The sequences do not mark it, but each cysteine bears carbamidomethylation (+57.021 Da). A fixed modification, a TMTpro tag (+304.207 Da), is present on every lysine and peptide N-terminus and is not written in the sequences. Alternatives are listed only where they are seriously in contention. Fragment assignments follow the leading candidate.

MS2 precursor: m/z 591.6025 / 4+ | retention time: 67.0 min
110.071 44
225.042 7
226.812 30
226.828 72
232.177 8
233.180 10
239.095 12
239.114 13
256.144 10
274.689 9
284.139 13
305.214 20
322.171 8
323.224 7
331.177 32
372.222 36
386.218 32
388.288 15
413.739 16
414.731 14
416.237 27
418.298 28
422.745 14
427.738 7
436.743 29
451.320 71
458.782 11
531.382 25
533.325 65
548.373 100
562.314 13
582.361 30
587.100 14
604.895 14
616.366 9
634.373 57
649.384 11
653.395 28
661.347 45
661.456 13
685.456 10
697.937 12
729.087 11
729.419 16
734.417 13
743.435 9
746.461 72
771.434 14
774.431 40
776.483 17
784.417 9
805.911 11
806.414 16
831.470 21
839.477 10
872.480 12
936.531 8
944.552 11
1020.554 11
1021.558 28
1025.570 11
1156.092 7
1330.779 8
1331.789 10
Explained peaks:
| m/z | ion |
|---|---|
| 451.32 | y1 |
| 548.37 | y2 |
| 274.69 | y2^2+ |
| 661.46 | y3 |
| 776.48 | y4 |
| 604.90 | y5^2+ |
| 697.94 | y6^2+ |
| 746.46 | y7^2+ |
| 418.30 | b1 |
| 533.33 | b2 |
| 634.37 | b3 |
| 771.43 | b4 |
| 386.22 | b4^2+ |
| 872.48 | b5 |
| 436.74 | b5^2+ |
| 616.37 | b3-H2O |
| 427.74 | b5-H2O^2+ |
| 743.44 | a4 |
| 587.10 | parent-H2O^4+ |
| 239.11 | internal TH |
| 256.14 | internal PW-CO |
| 284.14 | internal PW |
| 734.42 | internal WKD |
| 831.47 | internal PWKD |
| 944.55 | internal PWKDL |
| 110.07 | imm. H |
| 305.21 | whole tag |
Match: IDTHTPWKDLPK 0.99
Modified residues: only the fixed ones | Elemental formula: C91[13C]21H178N20[15N]6O28 | Calculated mass: 2362.3831 Da | Precursor error: -0.9 ppm | Share of listed intensity explained: 52% | Species: Bdellovibrio bacteriovorus

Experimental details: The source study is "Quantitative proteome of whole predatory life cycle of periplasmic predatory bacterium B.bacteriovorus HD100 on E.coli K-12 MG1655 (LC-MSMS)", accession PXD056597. Sample organism: Bdellovibrio bacteriovorus HD100. Sample details: strain: HD100 and K-12 MG1655; material: cell pellet; genotype: wild type; medium: Ca/HEPES buffer. The sample was digested using trypsin. Mass spectrometer: Orbitrap Fusion Lumos.